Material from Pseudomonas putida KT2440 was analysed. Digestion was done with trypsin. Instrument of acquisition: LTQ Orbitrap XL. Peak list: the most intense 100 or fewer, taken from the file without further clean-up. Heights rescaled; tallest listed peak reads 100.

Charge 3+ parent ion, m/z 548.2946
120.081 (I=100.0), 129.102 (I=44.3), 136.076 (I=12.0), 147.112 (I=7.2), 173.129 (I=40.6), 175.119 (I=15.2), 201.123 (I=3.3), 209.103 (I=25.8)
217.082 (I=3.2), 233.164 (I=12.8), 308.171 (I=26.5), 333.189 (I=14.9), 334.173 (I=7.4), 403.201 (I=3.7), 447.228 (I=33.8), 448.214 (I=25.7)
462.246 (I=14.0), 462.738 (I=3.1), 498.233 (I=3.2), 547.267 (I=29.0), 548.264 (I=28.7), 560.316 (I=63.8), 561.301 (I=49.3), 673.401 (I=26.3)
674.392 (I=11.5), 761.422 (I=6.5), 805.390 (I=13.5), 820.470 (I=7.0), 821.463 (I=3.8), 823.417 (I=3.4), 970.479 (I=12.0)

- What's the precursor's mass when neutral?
  (m/z − 1.00728) × 3 = 1641.862 Da.

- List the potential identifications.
  AHVPGPYTFILNGTR
Confidence in the match: 99%
Also possible: none in contention

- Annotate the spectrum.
  y1 at 175.119; y3 at 333.189; y4 at 447.228; y5 at 560.316; y6 at 673.401; y7 at 820.470; b2 at 209.103; b3 at 308.171; b5 at 462.246; b8 at 823.417; b9 at 970.479; b8-H2O²⁺ at 403.201; F immonium at 120.081; Y immonium at 136.076

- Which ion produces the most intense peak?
  The ion F immonium gives the peak at m/z 120.081; it corresponds to the immonium ion of phenylalanine.